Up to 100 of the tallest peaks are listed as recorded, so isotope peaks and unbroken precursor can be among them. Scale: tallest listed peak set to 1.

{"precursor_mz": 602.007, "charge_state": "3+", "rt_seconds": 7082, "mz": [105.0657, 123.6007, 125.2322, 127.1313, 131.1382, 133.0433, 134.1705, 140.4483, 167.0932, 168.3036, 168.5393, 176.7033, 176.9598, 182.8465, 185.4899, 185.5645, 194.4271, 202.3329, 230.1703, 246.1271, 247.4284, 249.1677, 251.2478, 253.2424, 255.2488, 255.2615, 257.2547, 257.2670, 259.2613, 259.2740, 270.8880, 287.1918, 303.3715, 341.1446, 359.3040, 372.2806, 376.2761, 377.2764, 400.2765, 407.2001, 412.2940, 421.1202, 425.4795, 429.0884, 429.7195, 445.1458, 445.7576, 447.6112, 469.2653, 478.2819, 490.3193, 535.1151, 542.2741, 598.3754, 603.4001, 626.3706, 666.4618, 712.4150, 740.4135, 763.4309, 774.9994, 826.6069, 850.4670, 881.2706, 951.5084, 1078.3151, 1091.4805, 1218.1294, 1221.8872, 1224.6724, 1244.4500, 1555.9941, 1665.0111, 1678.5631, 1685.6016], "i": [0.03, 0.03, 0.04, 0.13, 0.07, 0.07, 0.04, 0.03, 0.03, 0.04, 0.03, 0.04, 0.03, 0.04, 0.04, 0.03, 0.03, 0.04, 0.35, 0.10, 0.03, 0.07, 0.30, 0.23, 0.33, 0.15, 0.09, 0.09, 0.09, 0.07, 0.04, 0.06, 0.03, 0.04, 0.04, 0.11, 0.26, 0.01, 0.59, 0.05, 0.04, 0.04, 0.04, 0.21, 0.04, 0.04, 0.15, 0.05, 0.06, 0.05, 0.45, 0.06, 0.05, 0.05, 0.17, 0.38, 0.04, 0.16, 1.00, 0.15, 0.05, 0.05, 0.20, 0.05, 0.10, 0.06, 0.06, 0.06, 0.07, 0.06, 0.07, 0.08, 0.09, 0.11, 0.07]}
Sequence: (tmt)-GLPENITSC(cam)LNK(tmt)
Match probability: 0.99
PTMs: a TMT 6/10/11-plex tag on the N-terminus, carbamidomethylation on C9 and a TMT 6/10/11-plex tag on K12
Molecular formula: C72[13C]8H136N18[15N]2O24S
Theoretical neutral mass: 1802.9966 Da
Matched intensity: 50%
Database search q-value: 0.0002
Peak identities: b(5) (740.4135), b(2) (400.2765), y(2) (490.3193), b(4) (626.3706), intact tag (230.1703), y(1) (376.2761), y(5) (850.4670), a(5) (712.4150), y(4) (763.4309), reporter (127.1313), a(2) (372.2806), y(6) (951.5084), reporter (131.1382), C(cam) immonium (133.0433), b(1) (287.1918), a(4) (598.3754), int(PEN) (341.1446), y(1) iso1 (377.2764)

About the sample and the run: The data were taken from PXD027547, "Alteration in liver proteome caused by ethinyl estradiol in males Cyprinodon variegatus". In terms of species, the sample is from Cyprinodon variegatus. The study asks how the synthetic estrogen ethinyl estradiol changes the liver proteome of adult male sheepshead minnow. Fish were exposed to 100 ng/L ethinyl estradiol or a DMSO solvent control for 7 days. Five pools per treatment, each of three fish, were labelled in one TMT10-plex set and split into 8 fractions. Recorded for this sample: run type: fraction series; material: liver; sex: male; TMT mix: 5 ethinyl estradiol 100 ng/L pools and 5 solvent control (DMSO) pools; time: 7 days exposure. Protease used: trypsin. MS/MS acquired on LTQ Orbitrap Elite.